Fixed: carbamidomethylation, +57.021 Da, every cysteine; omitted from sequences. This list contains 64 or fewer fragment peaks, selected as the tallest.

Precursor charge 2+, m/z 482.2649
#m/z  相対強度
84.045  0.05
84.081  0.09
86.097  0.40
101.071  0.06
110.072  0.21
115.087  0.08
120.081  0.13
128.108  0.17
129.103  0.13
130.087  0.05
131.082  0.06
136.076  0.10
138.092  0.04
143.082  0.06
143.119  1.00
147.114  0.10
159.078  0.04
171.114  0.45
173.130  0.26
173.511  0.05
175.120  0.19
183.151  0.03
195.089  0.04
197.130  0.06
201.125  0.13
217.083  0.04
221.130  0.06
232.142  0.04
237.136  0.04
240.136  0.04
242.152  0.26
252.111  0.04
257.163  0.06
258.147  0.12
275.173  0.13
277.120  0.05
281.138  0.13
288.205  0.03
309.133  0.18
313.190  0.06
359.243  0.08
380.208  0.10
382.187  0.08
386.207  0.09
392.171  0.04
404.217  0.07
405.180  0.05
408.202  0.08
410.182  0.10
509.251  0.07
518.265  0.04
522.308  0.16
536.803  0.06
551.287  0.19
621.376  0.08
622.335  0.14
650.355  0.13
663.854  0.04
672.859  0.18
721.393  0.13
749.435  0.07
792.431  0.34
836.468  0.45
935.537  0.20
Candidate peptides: no confident match
Measured neutral mass: 962.515 Da

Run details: The sample was obtained from Saccharomyces cerevisiae. The sample: method: nano C18 LC, Orbitrap Fusion DDA, label-free. Cleaved with trypsin. Note that fragmentation was by HCD.